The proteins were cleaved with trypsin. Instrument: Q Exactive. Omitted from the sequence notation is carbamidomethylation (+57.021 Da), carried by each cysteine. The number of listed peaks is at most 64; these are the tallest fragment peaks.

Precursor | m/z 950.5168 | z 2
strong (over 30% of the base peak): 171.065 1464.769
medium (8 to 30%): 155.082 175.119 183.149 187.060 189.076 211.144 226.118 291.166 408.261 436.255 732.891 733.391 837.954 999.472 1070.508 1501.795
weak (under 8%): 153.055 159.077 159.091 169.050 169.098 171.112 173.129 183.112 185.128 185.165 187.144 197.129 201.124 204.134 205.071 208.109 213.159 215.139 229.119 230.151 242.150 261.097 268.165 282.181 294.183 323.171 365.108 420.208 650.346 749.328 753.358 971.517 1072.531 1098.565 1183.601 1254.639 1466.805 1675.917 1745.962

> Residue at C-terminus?
That is lysine (K).

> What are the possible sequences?
  GPAPLPLALAHLDVDESGK - 0.99

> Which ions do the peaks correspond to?
155.082 = b2 | 204.134 = y2 | 208.109 = b3-H2O | 226.118 = b3 | 282.181 = int(APL) | 291.166 = y3 | 323.171 = b4 | 408.261 = a5 | 420.208 = y4 | 436.255 = b5 | 732.891 = y14++ | 733.391 = y14++ 13C | 749.328 = y7 | 837.954 = y16++ | 999.472 = y9 | 1070.508 = y10 | 1183.601 = y11 | 1254.639 = y12 | 1464.769 = y14 | 1745.962 = y17

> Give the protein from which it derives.
plastoquinol--plastocyanin reductase (THAPSDRAFT_270229, B8BVG6, Thalassiosira pseudonana), residues 174 to 192.

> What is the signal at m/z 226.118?
m/z 226.118 is b3: the first 3 residues (GPA), charge 1+.

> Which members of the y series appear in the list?
y2, y3, y4, y7, y9, y10, y11, y12, y14, y16 and y17.